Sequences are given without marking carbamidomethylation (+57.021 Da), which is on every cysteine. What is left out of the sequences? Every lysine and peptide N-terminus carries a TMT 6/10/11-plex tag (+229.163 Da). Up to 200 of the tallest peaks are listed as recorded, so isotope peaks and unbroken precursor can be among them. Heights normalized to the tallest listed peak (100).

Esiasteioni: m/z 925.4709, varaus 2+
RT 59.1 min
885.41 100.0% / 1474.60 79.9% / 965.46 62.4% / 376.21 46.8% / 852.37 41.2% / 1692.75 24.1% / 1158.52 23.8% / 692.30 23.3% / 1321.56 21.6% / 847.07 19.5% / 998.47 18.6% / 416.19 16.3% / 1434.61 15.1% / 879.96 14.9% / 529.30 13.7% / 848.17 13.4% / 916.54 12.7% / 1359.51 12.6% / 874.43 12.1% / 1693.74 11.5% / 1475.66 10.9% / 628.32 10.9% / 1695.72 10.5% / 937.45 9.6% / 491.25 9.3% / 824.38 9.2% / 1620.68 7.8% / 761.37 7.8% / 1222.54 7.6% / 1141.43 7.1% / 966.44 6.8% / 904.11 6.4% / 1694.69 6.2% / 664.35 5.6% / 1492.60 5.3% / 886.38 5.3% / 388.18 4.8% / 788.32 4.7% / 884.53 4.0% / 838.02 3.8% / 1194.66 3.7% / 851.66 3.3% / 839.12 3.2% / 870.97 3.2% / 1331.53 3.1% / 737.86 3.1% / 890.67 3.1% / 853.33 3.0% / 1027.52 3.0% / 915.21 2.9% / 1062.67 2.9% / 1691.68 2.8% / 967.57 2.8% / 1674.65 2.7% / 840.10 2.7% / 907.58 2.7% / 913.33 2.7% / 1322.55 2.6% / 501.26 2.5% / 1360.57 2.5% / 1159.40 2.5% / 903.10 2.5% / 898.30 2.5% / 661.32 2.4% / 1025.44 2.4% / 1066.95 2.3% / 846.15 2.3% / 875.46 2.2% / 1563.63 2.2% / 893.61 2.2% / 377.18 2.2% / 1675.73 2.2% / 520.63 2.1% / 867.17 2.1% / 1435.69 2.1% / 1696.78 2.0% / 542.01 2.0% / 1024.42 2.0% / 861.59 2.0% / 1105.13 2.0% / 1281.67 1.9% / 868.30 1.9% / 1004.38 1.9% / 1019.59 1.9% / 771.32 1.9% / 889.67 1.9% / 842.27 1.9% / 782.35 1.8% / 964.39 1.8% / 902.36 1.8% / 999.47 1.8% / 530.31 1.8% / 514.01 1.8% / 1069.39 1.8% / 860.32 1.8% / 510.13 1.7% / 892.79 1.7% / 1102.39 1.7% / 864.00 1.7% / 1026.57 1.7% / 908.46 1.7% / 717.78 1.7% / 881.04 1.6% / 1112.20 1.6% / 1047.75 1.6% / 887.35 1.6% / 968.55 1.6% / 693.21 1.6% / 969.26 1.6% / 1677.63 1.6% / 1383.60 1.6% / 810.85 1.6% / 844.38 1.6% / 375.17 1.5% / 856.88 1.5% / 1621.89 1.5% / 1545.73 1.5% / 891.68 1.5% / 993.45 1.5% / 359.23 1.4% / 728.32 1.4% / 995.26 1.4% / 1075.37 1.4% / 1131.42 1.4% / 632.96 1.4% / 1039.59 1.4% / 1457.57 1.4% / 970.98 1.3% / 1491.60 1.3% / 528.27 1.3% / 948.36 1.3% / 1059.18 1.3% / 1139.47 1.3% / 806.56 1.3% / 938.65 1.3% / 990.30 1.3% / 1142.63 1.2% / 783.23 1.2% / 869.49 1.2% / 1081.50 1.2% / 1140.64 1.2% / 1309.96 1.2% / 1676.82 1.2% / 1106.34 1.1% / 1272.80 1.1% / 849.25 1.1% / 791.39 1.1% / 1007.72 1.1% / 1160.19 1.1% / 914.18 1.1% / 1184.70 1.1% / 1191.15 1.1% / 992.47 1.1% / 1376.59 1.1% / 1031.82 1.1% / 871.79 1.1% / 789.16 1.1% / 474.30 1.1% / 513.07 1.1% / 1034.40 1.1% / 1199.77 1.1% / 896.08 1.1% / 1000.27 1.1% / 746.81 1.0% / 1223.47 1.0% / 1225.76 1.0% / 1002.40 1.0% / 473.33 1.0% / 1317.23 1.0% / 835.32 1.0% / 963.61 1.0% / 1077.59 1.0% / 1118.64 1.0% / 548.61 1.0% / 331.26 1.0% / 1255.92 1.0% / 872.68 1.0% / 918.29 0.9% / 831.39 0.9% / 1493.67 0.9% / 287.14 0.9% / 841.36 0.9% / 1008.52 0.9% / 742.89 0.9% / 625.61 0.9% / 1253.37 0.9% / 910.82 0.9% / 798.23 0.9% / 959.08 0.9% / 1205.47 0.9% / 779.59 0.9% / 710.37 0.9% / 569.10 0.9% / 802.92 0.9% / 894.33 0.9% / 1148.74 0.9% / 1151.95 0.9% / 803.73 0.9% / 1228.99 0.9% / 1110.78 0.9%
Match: GELYCLPCHDK
Confidence in the match: high
Modifications: only the fixed ones
Calculated monoisotopic mass: 1848.9268 Da
Bonds covered: 10 of 10
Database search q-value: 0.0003
Measured neutral mass: 1848.927 Da
Order taken from the database: none
Peak annotations: 376.21 y1, 377.18 y1 13C, 388.18 a2, 416.19 b2, 491.25 y2, 501.26 a3, 529.30 b3, 530.31 b3 13C, 628.32 y3, 661.32 y8(2+), 664.35 a4, 692.30 b4, 693.21 b4 13C, 788.32 y4, 789.16 y4 13C, 824.38 a5, 852.37 b5, 853.33 b5 13C, 885.41 y5, 886.38 y5 13C, 916.54 precursor-18(2+), 937.45 a6, 965.46 b6, 966.44 b6 13C, 998.47 y6, 999.47 y6 13C, 1141.43 y7-17, 1158.52 y7, 1159.40 y7 13C, 1222.54 b8, 1223.47 b8 13C, 1321.56 y8, 1322.55 y8 13C, 1359.51 b9, 1360.57 b9 13C, 1434.61 y9, 1435.69 y9 13C, 1474.60 b10, 1475.66 b10 13C, 1563.63 y10

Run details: Origin (species): Homo sapiens. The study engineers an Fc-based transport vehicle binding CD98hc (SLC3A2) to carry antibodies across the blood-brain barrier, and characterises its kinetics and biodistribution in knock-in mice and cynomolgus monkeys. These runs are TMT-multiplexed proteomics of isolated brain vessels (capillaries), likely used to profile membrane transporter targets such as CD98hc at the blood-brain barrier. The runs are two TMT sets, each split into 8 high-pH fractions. Proteolysis was carried out with trypsin. Mass spectrometer: Orbitrap Fusion. Fragmentation method: CID. Fragment m/z values are accurate only to about 0.5.